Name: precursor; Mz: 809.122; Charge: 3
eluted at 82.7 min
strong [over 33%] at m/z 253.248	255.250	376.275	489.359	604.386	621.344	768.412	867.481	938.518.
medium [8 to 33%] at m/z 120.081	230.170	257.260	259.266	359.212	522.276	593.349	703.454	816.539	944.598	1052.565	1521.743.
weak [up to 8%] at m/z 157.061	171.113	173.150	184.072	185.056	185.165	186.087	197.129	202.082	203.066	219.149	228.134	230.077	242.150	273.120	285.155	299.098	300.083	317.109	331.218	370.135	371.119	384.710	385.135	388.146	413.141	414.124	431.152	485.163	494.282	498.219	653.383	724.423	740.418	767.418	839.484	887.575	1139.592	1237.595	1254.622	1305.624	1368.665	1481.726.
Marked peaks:
* 120.081 = Imm-F
* 171.113 = internal VA
* 184.072 = internal NS-H2O
* 185.056 = internal SD-H2O
* 186.087 = internal AN
* 202.082 = internal NS
* 203.066 = internal SD
* 228.134 = internal NL
* 230.077 = internal DN
* 230.170 = whole tag
* 242.150 = internal LGA
* 273.120 = internal ANS
* 285.155 = internal VAN
* 299.098 = internal NSD-H2O
* 317.109 = internal NSD
* 331.218 = a1
* 359.212 = b1
* 376.275 = y1
* 388.146 = internal ANSD
* 431.152 = internal NSDN
* 489.359 = y2
* 494.282 = a2
* 522.276 = b2
* 593.349 = a3
* 604.386 = y3
* 621.344 = b3
* 703.454 = y4
* 740.418 = a4
* 768.412 = b4
* 816.539 = y5
* 839.484 = a5
* 867.481 = b5
* 887.575 = y6
* 938.518 = b6
* 944.598 = y7
* 1052.565 = b7
* 1139.592 = b8
* 1237.595 = b9-NH3
* 1254.622 = b9
* 1368.665 = b10
* 1521.743 = b12-NH3
Candidates, best first:
#1 [+229.1629]-EYVFVANSDNLGAIVDLK[+229.1629]: toss-up, 50%
#2 [+229.1629]-EYVFVANSDNLGALVDLK[+229.1629]: toss-up, 50%
These differ only by I and L, which have the same mass.
Observed mass: 2424.344 Da

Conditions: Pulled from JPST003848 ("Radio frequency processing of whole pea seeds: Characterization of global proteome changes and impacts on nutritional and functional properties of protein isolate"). The sample was prepared from Lathyrus oleraceus subsp. oleraceus. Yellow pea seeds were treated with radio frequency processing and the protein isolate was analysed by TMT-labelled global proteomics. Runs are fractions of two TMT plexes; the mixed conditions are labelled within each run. Experimental condition: material: seed protein isolate. Peptides were produced with trypsin as the protease. The peptides were measured on Q Exactive.